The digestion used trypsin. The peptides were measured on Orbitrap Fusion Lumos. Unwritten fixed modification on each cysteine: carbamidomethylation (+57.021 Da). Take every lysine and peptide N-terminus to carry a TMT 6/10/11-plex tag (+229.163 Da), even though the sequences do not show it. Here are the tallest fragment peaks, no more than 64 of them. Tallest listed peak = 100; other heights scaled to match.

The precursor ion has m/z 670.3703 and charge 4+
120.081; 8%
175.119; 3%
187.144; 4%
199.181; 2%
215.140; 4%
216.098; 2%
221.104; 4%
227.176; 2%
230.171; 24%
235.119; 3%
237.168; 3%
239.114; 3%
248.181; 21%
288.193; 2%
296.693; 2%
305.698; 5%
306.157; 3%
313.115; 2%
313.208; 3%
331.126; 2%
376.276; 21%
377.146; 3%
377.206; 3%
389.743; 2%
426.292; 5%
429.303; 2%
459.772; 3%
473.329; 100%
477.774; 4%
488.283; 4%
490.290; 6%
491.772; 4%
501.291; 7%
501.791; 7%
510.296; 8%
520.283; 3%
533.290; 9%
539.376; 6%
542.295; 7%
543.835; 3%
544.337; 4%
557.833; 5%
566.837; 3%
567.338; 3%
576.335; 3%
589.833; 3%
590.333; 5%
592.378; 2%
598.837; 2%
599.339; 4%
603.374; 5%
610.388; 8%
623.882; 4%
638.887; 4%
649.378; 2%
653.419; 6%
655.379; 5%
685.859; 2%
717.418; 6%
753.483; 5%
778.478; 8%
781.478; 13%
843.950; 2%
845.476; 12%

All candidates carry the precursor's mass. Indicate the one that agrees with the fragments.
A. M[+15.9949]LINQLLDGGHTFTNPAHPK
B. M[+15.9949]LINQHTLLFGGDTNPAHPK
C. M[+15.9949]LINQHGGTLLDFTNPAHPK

M[+15.9949]LINQHTLLFGGDTNPAHPK, option B. How many b and y ions does each candidate match? 12 for A, 16 for B and 14 for C.

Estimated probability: 0.99
Ions assigned: {"120.081": "imm. F", "187.144": "internal TL-CO", "199.181": "internal LI-CO", "215.140": "internal TL", "216.098": "internal TN", "221.104": "internal HT-H2O", "227.176": "internal LI", "230.171": "intact tag", "235.119": "internal HP", "237.168": "y2(2+)", "239.114": "internal HT", "305.698": "y3(2+)", "306.157": "internal PAH", "313.115": "internal DTN-H2O", "331.126": "internal DTN", "376.276": "y1", "377.146": "internal FGGD", "377.206": "b1", "389.743": "y5(2+)", "426.292": "b2-CH4SO", "473.329": "y2", "488.283": "y7-H2O(2+)", "490.290": "b2", "491.772": "b6(2+)", "533.290": "b7-H2O(2+)", "539.376": "b3-CH4SO", "542.295": "b7(2+)", "589.833": "b8-H2O(2+)", "592.378": "y3-H2O", "598.837": "b8(2+)", "603.374": "b3", "610.388": "y3", "653.419": "b4-CH4SO", "655.379": "b9(2+)", "717.418": "b4", "778.478": "y5", "781.478": "b5-CH4SO", "845.476": "b5"}